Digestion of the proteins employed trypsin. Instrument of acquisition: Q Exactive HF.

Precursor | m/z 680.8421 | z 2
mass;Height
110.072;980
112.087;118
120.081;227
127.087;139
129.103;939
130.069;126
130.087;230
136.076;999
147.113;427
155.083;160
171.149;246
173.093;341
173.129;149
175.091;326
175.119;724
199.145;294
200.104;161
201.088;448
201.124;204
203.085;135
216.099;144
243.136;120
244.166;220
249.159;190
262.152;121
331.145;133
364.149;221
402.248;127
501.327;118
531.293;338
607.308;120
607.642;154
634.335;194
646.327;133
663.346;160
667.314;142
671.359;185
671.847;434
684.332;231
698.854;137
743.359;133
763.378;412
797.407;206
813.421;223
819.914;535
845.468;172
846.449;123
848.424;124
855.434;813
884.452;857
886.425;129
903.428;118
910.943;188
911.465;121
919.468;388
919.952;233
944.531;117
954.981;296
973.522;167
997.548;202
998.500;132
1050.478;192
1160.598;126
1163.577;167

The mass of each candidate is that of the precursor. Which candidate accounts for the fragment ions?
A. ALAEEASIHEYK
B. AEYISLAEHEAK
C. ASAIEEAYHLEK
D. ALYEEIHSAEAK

Choice B (AEYISLAEHEAK). Ion types: b and y; matched: 1 for A, 8 for B, 1 for C and 2 for D.

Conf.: 0.99
Ions assigned:
Imm-Y: 136.076
Imm-H: 110.072
y1-H2O+: 129.103
y8+: 884.452
b2+: 201.088
p-H2O++: 671.847
y1+: 147.113
a2+: 173.093
y6+: 684.332
y1-NH3+: 130.087
b3+: 364.149
y7+: 797.407
y2-NH3+: 201.124
y9+: 997.548
y6-NH3+: 667.314
y10+: 1160.598